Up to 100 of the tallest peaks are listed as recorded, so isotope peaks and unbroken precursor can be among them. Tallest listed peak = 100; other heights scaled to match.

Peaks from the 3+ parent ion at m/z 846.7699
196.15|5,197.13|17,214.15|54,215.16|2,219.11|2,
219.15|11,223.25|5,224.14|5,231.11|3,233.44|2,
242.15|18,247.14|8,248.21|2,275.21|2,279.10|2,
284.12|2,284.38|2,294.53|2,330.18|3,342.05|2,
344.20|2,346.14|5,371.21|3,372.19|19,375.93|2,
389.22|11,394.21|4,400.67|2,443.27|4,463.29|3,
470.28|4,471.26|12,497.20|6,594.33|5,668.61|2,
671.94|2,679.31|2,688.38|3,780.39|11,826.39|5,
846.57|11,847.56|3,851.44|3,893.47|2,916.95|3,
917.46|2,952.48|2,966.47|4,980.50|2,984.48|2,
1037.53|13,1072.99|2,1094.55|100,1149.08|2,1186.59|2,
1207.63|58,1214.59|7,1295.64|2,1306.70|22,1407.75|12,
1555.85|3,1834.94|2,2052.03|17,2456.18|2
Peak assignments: 275.21 (y2); 463.29 (y4); 594.33 (y5); 780.39 (y7); 893.47 (y8); 980.50 (y9); 1037.53 (y10); 1094.55 (y11); 1207.63 (y12); 1306.70 (y13); 1407.75 (y14); 916.95 (y17^2); 952.48 (y18^2); 1149.08 (y21^2); 242.15 (b2); 389.22 (b3); 984.48 (b8); 224.14 (b2-H2O); 371.21 (b3-H2O); 372.19 (b3-NH3); 470.28 (b4-H2O); 471.26 (b4-NH3); 688.38 (b6-H2O); 851.44 (b7-H2O); 966.47 (b8-H2O); 1214.59 (b10-H2O); 214.15 (a2); 219.11 (int. FA); 219.15 (int. FV-CO); 247.14 (int. FV); 279.10 (int. YD); 394.21 (int. FVF); 497.20 (int. FAYD); 215.16 (a2 13C)
Suggested sequence: QIFVFAYDFTVLGGSLGEMTSKK - very high, 99%
Modified residues: none
Formula: C118H180N26O34S
Monoisotopic mass: 2537.2876 Da
Cleavages seen: 16 of 22
Species: Nitrososphaera viennensis

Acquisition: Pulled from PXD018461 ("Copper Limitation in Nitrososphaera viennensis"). Species of origin: Nitrososphaera viennensis EN76. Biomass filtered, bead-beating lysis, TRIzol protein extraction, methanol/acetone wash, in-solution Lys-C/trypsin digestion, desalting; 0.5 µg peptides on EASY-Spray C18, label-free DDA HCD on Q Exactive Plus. Recorded for this sample: strain: EN76; material: cells; treatment: copper limitation (TETA chelator); time: 13 days; extract: TRIzol protein extract. Digestion was done with trypsin. The instrument was Q Exactive Plus. The peak lists were processed by MaxQuant, which moves fragments of known charge to their 1+ m/z.